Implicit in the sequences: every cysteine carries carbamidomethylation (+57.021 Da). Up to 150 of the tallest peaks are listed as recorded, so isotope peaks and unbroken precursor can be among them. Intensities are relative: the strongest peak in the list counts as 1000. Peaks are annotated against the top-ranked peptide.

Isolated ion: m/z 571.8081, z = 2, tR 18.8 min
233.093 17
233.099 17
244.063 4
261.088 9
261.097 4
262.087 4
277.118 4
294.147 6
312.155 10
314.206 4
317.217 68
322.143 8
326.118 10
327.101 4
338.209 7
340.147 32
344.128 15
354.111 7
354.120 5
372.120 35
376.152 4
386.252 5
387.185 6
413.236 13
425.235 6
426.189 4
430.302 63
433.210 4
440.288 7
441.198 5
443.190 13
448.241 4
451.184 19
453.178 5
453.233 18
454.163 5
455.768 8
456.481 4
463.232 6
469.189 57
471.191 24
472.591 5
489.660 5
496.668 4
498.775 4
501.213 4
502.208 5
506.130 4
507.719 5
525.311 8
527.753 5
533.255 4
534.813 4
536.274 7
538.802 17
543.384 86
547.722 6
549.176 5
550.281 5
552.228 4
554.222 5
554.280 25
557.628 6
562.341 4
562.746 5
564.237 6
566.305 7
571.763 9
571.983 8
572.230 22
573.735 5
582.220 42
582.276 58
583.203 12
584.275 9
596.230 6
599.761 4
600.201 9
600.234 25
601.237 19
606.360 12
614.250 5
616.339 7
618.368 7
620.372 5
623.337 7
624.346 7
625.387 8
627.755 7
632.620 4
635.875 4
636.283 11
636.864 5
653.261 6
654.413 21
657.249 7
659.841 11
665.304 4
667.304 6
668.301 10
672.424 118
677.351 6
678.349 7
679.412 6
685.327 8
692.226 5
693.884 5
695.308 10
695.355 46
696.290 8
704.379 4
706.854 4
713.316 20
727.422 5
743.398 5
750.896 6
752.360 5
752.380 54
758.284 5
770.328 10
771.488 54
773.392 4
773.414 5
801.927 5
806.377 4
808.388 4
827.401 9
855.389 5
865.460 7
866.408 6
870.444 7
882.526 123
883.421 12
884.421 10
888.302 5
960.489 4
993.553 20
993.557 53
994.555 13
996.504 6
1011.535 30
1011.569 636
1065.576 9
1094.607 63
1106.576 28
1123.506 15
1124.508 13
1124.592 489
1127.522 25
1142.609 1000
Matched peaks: [(317.217, "y_3"), (430.302, "y_4"), (543.384, "y_5"), (672.424, "y_6"), (771.488, "y_7"), (386.252, "y_7^2"), (882.526, "y_8"), (1011.569, "y_9"), (261.088, "b_2"), (372.120, "b_3"), (471.191, "b_4"), (600.234, "b_5"), (713.316, "b_6"), (883.421, "b_8"), (996.504, "b_9"), (654.413, "y_6-18"), (993.557, "y_9-18"), (354.111, "b_3-18"), (453.178, "b_4-18"), (582.220, "b_5-18"), (695.308, "b_6-18"), (808.388, "b_7-18"), (233.093, "a_2"), (344.128, "a_3"), (1142.609, "parent"), (340.147, "internal EE[-18.0106]V"), (413.236, "internal EIIG"), (453.233, "internal E[-18.0106]VEI"), (469.189, "internal EE[-18.0106]VE"), (601.237, "b_5+i"), (884.421, "b_8+i"), (994.555, "y_9-18+i")]
Candidates, best first:
1) MEE[-18.0106]VEIIGIK (confidence 0.80)
2) ME[-18.0106]EVEIIGIK (confidence 0.05)
The site of the modification is ambiguous.
Protein match: Elongation factor Tu (tuf, B2UQY9) | Location: 240-249 | Species: Akkermansia muciniphila

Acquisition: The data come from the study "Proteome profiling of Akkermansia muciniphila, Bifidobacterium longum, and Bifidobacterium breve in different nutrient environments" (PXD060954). The sample is from Akkermansia muciniphila ATCC BAA-835. Conditions of this sample: strain: ATCC BAA-835; treatment: monoculture; medium: BHI base medium; material: cell pellet; time: 24 h. Peptides were produced with trypsin as the protease. The mass spectrometer was timsTOF Pro.